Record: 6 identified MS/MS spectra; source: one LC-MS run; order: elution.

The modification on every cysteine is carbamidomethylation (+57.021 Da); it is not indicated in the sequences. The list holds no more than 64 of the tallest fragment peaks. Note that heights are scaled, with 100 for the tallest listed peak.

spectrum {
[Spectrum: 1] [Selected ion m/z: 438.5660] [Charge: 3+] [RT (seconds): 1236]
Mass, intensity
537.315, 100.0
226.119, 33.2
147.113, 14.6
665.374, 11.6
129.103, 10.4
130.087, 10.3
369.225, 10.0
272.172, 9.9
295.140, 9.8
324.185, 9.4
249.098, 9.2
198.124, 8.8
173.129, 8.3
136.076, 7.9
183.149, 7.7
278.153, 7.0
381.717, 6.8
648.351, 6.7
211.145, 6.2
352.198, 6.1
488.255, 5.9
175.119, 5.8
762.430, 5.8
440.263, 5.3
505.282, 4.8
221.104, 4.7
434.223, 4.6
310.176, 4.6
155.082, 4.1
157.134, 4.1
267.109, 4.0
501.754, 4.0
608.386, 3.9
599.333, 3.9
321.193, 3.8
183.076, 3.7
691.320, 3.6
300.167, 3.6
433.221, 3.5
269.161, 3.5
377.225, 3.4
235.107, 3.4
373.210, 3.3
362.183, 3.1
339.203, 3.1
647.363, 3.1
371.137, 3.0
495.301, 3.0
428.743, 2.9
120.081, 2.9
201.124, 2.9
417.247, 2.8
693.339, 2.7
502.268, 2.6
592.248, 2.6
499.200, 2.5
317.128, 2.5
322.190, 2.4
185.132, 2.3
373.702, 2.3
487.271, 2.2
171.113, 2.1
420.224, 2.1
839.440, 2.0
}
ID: TPLYGEHVAAGAK
Assignment confidence: strong
Could also be: nothing close
Peak annotations:
- 147.113: y1
- 417.247: y5
- 839.440: y9
- 420.224: y9++
- 501.754: y10++
- 129.103: y1-H2O
- 130.087: y1-NH3
- 201.124: y2-NH3
- 171.113: a2
- 136.076: imm(Y)
Likely interfering peptide: IPQPAPPR [z=2] - y1 175.119, b2 211.145, y2 272.172, b3 339.203, y3 369.225, y4 440.263, y5 537.315, y6 665.374, y7 762.430

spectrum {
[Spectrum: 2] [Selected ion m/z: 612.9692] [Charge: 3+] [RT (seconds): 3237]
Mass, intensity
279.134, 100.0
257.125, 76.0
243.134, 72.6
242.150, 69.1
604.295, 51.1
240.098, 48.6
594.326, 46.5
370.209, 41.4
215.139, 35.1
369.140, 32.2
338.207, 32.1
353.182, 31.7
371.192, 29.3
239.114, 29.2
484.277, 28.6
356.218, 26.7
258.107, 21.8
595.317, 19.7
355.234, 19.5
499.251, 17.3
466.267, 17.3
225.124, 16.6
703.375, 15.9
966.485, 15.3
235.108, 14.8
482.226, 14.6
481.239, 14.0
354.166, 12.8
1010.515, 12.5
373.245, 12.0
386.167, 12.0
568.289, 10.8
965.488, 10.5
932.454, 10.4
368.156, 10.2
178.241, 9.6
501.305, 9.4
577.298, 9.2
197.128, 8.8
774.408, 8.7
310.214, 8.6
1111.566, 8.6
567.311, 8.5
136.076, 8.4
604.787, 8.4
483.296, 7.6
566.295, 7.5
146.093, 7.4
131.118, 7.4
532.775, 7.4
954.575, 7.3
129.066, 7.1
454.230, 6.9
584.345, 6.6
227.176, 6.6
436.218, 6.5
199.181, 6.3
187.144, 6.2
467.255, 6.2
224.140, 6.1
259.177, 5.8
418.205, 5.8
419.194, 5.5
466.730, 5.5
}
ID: VDHTLPGPDMAVSVEGGR
Assignment confidence: strong
Could also be: nothing close
Peak annotations:
- 418.205: y4
- 604.295: y6
- 703.375: y7
- 774.408: y8
- 566.295: b5
- 932.454: b9
- 466.730: b9++

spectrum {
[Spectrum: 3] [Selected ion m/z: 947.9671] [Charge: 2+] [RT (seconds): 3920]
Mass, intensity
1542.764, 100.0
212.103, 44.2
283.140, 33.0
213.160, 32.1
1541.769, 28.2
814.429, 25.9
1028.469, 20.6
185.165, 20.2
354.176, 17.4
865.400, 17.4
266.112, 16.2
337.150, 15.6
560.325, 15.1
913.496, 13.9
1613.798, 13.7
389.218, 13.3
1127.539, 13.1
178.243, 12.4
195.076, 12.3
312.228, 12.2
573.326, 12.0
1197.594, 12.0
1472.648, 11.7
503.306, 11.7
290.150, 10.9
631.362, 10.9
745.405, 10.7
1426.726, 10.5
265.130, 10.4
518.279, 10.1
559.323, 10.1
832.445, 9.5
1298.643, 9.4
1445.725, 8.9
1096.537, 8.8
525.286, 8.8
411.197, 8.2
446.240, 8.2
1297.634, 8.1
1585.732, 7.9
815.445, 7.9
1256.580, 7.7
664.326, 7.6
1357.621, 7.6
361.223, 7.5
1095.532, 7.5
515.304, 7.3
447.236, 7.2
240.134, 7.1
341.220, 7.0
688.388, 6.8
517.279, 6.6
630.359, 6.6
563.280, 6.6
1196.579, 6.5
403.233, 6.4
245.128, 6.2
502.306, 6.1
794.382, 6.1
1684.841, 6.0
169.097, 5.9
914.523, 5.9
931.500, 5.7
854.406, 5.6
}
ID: NPAAPFTTSTLQQEAYR
Assignment confidence: strong
Could also be: nothing close
Peak annotations:
- 794.382: y6
- 1095.532: y9
- 1196.579: y10
- 1297.634: y11
- 1541.769: y13
- 212.103: b2
- 283.140: b3
- 354.176: b4
- 195.076: b2-NH3
- 265.130: b3-H2O
- 266.112: b3-NH3
- 337.150: b4-NH3
- 240.134: PAA internal
- 1096.537: y9 isotope
- 1298.643: y11 isotope

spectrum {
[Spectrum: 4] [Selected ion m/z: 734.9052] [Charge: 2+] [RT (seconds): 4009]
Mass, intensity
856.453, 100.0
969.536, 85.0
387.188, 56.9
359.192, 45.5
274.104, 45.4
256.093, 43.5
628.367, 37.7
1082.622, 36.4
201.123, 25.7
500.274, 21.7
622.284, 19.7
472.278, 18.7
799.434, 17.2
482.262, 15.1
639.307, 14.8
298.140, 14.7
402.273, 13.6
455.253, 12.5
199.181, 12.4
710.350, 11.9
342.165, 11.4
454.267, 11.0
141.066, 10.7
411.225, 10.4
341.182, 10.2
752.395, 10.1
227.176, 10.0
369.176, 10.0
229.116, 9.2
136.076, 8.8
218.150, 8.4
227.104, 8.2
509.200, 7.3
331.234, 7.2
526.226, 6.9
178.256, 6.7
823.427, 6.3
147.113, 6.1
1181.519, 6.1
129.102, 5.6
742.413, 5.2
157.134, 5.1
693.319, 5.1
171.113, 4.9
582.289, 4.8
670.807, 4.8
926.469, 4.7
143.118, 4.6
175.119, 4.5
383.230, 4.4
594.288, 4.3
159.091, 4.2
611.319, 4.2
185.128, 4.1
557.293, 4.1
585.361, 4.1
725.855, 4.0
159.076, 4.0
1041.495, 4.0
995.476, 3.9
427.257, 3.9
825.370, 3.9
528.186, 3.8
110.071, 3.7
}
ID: GTDIILGGNPEALAK
Assignment confidence: very strong
Could also be: nothing close
Peak annotations:
- 147.113: y1
- 218.150: y2
- 331.234: y3
- 402.273: y4
- 628.367: y6
- 742.413: y7
- 799.434: y8
- 856.453: y9
- 969.536: y10
- 1082.622: y11
- 159.076: b2
- 274.104: b3
- 387.188: b4
- 500.274: b5
- 129.102: y1-H2O
- 201.123: y2-NH3
- 141.066: b2-H2O
- 256.093: b3-H2O
- 369.176: b4-H2O
- 482.262: b5-H2O
- 823.427: b9-H2O
- 359.192: a4
- 472.278: a5
- 143.118: LG-CO internal
- 157.134: AL-CO internal
- 171.113: LG internal
- 185.128: AL internal
- 199.181: II-CO internal
- 227.104: PE internal
- 227.176: II internal
- 229.116: DI internal
- 298.140: PEA internal
- 411.225: PEAL internal

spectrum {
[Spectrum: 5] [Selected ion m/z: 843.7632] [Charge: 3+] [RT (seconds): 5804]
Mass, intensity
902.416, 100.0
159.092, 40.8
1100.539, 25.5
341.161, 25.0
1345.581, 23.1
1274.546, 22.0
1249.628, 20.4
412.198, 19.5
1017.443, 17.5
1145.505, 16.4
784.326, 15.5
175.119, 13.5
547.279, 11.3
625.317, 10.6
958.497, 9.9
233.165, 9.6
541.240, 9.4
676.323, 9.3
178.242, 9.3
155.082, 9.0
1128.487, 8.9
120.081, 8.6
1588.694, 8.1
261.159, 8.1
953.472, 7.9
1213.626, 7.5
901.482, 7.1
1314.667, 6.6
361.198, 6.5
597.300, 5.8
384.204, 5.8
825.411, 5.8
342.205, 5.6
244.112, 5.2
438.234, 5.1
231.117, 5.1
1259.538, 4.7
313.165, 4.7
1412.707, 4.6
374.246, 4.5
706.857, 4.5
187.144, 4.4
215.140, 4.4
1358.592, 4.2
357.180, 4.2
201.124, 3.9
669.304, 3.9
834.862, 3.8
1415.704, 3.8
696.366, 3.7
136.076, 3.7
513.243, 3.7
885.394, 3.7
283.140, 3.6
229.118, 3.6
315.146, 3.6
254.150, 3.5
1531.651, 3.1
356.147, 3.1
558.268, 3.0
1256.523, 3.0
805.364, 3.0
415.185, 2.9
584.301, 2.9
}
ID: LFTLDDALEVYPGHGPASTIGAER
Assignment confidence: strong
Could also be: nothing close
Peak annotations:
- 175.119: y1
- 901.482: y9
- 958.497: y10
- 1249.628: y13
- 625.317: y13++
- 1412.707: y14
- 706.857: y14++
- 261.159: b2
- 233.165: a2
- 120.081: imm(F)
- 136.076: imm(Y)
Likely interfering peptide: GTITTIFQEVGYTTR [z=2] - y5 597.300, y6 696.366, y7 825.411, y8 953.472, y9 1100.539, y10 1213.626, y11 1314.667

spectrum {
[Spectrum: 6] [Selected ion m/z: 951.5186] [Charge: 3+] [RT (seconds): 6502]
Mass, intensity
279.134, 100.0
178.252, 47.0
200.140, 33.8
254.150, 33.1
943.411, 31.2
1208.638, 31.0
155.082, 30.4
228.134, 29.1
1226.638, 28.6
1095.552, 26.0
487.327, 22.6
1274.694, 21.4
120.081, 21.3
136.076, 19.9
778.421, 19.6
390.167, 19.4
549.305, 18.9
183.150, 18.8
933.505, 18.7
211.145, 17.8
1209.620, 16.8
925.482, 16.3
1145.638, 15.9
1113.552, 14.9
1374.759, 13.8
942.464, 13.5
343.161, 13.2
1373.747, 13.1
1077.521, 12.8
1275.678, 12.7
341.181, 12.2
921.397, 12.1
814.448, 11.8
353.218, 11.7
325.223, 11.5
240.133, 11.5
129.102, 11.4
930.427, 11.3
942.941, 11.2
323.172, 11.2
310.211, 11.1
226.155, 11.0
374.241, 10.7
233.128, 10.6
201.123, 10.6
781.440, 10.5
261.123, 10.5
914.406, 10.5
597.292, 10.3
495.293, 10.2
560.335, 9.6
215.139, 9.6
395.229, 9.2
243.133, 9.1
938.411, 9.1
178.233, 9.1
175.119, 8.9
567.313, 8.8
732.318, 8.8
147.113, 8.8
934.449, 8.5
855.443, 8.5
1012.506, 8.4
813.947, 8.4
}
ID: IEGVLHEFSTIPGVVEDTTDIILNIK
Assignment confidence: strong
Could also be: nothing close
Peak annotations:
- 147.113: y1
- 374.241: y3
- 487.327: y4
- 1145.638: y10
- 1274.694: y11
- 1373.747: y12
- 813.947: y15++
- 243.133: b2
- 778.421: b7
- 925.482: b8
- 1012.506: b9
- 1113.552: b10
- 1226.638: b11
- 129.102: y1-H2O
- 1095.552: b10-H2O
- 1208.638: b11-H2O
- 215.139: a2
- 254.150: PGV internal
- 353.218: PGVV internal
- 120.081: imm(F)
- 814.448: y15++ isotope
- 1374.759: y12 isotope

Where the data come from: Species: Moorella thermoacetica ATCC 39073. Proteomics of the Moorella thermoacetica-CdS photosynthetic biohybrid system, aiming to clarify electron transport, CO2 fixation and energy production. Sample details: strain: ATCC 39073. enzyme=trypsin. The spectra come from Orbitrap Fusion Lumos, and fragmentation was by HCD.